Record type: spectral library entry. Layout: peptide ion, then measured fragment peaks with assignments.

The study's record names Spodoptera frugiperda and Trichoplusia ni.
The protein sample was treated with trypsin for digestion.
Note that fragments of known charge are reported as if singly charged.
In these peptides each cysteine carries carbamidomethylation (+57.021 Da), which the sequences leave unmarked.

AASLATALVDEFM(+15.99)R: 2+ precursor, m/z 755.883
110.072 56
115.086 6 a2
120.072 4
120.081 100 immonium F
129.066 4
129.102 37
130.086 19
136.076 49
140.071 4
141.102 4
143.081 8 b2
143.118 8
145.097 3
146.060 3
147.113 34
156.077 35
157.133 4
158.092 10 y1-NH3
159.076 7
169.097 3
171.113 9
173.092 4
173.129 17
174.055 3
175.119 33 y1
183.056 15
183.113 10
183.149 27
185.092 8
185.129 6
185.165 22
186.087 21
187.072 3
187.144 20
197.129 7
199.181 26
200.138 4
201.124 31
203.102 4
211.143 19
212.102 19 b3-H2O
213.087 8
213.160 83
214.087 25
215.139 11
216.098 4
223.109 4
223.156 3
226.119 11
227.175 25
228.134 25
229.118 10
230.112 16 b3
233.131 3
233.165 11
235.121 3
237.123 4
244.166 10
249.124 4
254.149 12
261.160 11
295.111 7
297.193 9
299.170 16
317.182 7
325.187 17 b4-H2O
326.244 76
341.219 15
350.182 42
357.250 11
364.126 7
367.233 4
382.135 26
398.239 12
408.227 3
411.333 4
412.257 10
423.264 6
426.234 7
495.220 9
511.318 11
526.324 4
534.266 16 y4-CH4SO
587.298 5
598.263 5 y4
643.353 4
649.296 4 y5-CH4SO
748.365 14 y6-CH4SO
812.357 3 y6
813.353 3
861.444 18 y7-CH4SO
925.450 11 y7
932.482 9 y8-CH4SO
996.489 4 y8
1029.521 4
1033.531 27 y9-CH4SO
1044.548 8
1097.528 6 y9
1104.567 14 y10-CH4SO
1168.550 3 y10
Reliability: secure, 99%

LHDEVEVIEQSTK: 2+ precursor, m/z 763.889
110.072 51 immonium H
120.081 5
129.066 2
129.102 14 y1-H2O
130.086 10 y1-NH3
138.066 3
146.060 3
147.113 15 y1
154.097 4
155.081 5
166.061 40
172.108 3
174.055 3
178.134 11
181.108 3
182.093 3
183.076 2
185.092 3
198.087 2 internal QS-H2O
200.103 2
206.129 2
207.160 3
216.097 2 internal QS
223.155 29 a2
229.118 6 internal EV
230.150 3 y2-H2O
234.124 34
235.083 2
240.098 3 internal EQ-H2O
243.134 4 internal IE
245.077 5 internal DE
248.160 11 y2
251.150 100 b2
253.093 25 internal HD
258.108 3 internal EQ
282.142 2
284.124 3
294.181 2
328.187 4 internal VEV
335.192 17 y3
342.201 3 internal EVI
344.144 7 internal DEV
348.166 5 b3-H2O
358.160 3 internal EVE
364.125 5 internal HDE-H2O
366.177 22 b3
371.193 3 internal IEQ
382.135 8 internal HDE
391.197 3
410.127 5
427.227 2
439.217 3
445.241 5 y4-H2O
446.225 9 y4-NH3
457.228 4 internal EVEV
463.251 14 y4
467.224 3 a4
471.246 2 internal EVIE
473.188 12 internal DEVE
477.211 2 b4-H2O
481.205 6 internal HDEV
495.220 11 b4
513.228 2
566.294 4 a5
570.313 2
572.256 10
574.279 7 y5-H2O
592.295 18 y5
594.289 8 b5
610.246 5
685.339 5
705.382 14 y6
709.314 6
714.311 2
723.330 11 b6
740.362 2
787.359 2
794.409 2 a7
804.448 10 y7
814.381 2
822.399 16 b7
915.479 2 y8-H2O
916.445 3
933.489 15 y8
935.483 6 b8
951.441 2
991.432 3
1032.561 10 y9
1064.531 2 b9
1106.482 2
1143.595 2 y10-H2O
1161.600 10 y10
1199.529 6
1258.621 1 y11-H2O
1259.608 3 y11-NH3
1263.528 3
1276.626 30 y11
1395.680 6 y12-H2O
1413.685 25 y12
1491.728 4
Reliability: secure, 99%